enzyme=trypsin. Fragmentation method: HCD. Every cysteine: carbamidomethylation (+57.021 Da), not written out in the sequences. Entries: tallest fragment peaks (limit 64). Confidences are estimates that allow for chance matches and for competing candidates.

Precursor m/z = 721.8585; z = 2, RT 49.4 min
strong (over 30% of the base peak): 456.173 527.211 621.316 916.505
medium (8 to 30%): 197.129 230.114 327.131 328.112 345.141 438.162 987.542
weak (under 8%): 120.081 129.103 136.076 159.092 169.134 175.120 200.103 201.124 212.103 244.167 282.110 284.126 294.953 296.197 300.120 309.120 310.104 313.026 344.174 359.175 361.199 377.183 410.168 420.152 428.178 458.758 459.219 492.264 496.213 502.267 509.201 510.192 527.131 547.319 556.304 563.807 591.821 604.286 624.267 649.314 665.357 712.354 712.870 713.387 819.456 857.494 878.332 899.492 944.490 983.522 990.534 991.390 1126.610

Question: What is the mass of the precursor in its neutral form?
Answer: It comes to 1441.702 Da, via (m/z − 1.00728) × 2.

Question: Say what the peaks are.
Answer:
136.076  Imm-Y
159.092  Imm-W
169.134  internal-PV-CO
175.120  y1
197.129  internal-PV
200.103  internal-QA
212.103  internal-TQ-H2O
230.114  internal-TQ
296.197  internal-PVV
300.120  a3
310.104  b3-H2O
327.131  internal-DTQ-H2O
328.112  b3
344.174  y2-NH3
345.141  internal-DTQ
361.199  y2
428.178  a4
438.162  b4-H2O
456.173  b4
458.758  y7^2
509.201  b5-H2O
527.211  b5
604.286  y4-NH3
621.316  y4
624.267  b6
819.456  y6
916.505  y7
987.542  y8

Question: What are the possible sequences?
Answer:
* [Gln->pyro-Glu]-QDTQAPVVPYWR (0.99)

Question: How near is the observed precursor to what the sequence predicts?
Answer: That is an error of +2.4 ppm, since the calculated m/z is 721.8568.

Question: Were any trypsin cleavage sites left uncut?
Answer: None.